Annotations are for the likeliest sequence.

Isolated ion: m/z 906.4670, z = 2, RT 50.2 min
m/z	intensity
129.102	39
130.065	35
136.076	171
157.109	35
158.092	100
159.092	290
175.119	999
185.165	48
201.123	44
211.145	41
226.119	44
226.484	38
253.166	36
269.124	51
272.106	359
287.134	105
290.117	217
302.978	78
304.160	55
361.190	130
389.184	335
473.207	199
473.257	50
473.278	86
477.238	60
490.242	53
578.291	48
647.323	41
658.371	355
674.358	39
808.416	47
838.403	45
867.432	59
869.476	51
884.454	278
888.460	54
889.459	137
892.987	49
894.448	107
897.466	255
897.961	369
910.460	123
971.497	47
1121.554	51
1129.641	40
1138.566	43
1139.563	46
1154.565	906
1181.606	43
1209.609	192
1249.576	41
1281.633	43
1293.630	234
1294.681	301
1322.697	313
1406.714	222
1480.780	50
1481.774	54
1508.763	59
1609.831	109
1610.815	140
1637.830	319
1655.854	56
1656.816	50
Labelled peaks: 175.12 is y1, 304.16 is y2, 490.24 is y3, 674.36 is y5, 894.45 is y7, 1154.57 is y9, 290.12 is b3, 389.18 is b4, 658.37 is b6, 1138.57 is b10, 1209.61 is b11, 1322.70 is b12, 1508.76 is b13, 1637.83 is b14, 157.11 is y1-H2O, 158.09 is y1-NH3, 287.13 is y2-NH3, 473.21 is y3-NH3, 1293.63 is y10-NH3, 647.32 is y10-NH3^2, 1406.71 is y11-NH3, 272.11 is b3-H2O, 1121.55 is b10-NH3, 361.19 is a4, 1181.61 is a11, 1480.78 is a13, 897.47 is p-H2O^2, 897.96 is p-NH3^2, 136.08 is Imm-Y, 159.09 is Imm-W, 1139.56 is b10+i, 1481.77 is a13+i
Candidates:
1. GTMVIRPYGYAIWER (confident, 99%)
Modifications: none
Formula: C84H126N22O21S
Precursor mass error: +0.3 ppm
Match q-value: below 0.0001
Protein's organism: Frankia alni

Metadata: Derived from Frankia alni ACN14a. The sample: strain: ACN14a. The enzyme used for digestion was trypsin. Acquisition instrument: Q Exactive.